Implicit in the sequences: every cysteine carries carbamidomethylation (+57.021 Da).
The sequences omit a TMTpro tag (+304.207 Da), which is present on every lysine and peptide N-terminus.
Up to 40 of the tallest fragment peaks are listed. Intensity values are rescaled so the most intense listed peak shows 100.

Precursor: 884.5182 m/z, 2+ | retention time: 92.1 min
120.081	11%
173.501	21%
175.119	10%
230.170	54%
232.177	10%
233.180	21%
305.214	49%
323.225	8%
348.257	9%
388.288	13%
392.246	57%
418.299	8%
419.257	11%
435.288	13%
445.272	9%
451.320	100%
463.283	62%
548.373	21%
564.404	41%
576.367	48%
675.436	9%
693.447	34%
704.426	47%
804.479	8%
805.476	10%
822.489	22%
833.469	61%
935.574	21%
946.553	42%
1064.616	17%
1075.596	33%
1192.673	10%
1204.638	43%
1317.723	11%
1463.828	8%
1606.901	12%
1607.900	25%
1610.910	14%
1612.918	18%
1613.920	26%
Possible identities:
#1 SALQELEELK (0.99)
Precursor error: -3.2 ppm | Share of listed intensity explained: 73% | Bonds covered: 9 of 9 | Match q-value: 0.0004 | Protein match: Cell division cycle protein 27 homolog (Cdc27, Q4V8A2) | Residues: 721-730 | Observed mass: 1767.022 Da
Peak labels: 305.214 is whole tag, 392.246 is b(1)+, 435.288 is a(2)+, 445.272 is b(2)-H2O+, 451.320 is y(1)+, 463.283 is b(2)+, 548.373 is a(3)+, 564.404 is y(2)+, 576.367 is b(3)+, 675.436 is y(3)-H2O+, 693.447 is y(3)+, 704.426 is b(4)+, 804.479 is y(4)-H2O+, 805.476 is a(5)+, 822.489 is y(4)+, 833.469 is b(5)+, 935.574 is y(5)+, 946.553 is b(6)+, 1064.616 is y(6)+, 1075.596 is b(7)+, 1192.673 is y(7)+, 1204.638 is b(8)+, 1317.723 is b(9)+

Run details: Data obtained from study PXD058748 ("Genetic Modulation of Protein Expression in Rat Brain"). The analysed material came from Rattus norvegicus. Conditions of this sample: material: whole brain. Cleaved with trypsin. The mass spectrometer used was Orbitrap Fusion, with HCD as the fragmentation method.